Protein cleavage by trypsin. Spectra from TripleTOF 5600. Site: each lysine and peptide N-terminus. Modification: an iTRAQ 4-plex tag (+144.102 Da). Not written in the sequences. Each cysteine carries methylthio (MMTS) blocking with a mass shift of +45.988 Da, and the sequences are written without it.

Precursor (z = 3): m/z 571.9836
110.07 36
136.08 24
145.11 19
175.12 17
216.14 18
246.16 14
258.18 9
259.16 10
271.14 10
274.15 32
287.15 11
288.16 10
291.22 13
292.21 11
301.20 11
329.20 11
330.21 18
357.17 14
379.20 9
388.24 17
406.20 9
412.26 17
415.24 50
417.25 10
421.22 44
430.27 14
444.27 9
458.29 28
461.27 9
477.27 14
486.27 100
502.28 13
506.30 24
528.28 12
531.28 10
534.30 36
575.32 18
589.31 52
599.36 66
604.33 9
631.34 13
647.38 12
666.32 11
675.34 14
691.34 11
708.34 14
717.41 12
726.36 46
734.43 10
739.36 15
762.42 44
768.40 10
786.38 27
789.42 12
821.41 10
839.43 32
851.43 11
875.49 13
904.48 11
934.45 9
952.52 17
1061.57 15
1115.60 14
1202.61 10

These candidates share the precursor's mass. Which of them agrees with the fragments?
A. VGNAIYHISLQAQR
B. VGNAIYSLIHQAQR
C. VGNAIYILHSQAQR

C.

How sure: near certain
Marked peaks: [(110.07, "immonium H"), (136.08, "immonium Y"), (145.11, "intact tag"), (175.12, "y1"), (301.20, "b2"), (415.24, "b3"), (486.27, "b4"), (502.28, "y4"), (589.31, "y5"), (599.36, "b5"), (708.34, "y6-H2O"), (726.36, "y6"), (734.43, "a6"), (762.42, "b6"), (839.43, "y7"), (952.52, "y8"), (1115.60, "y9")]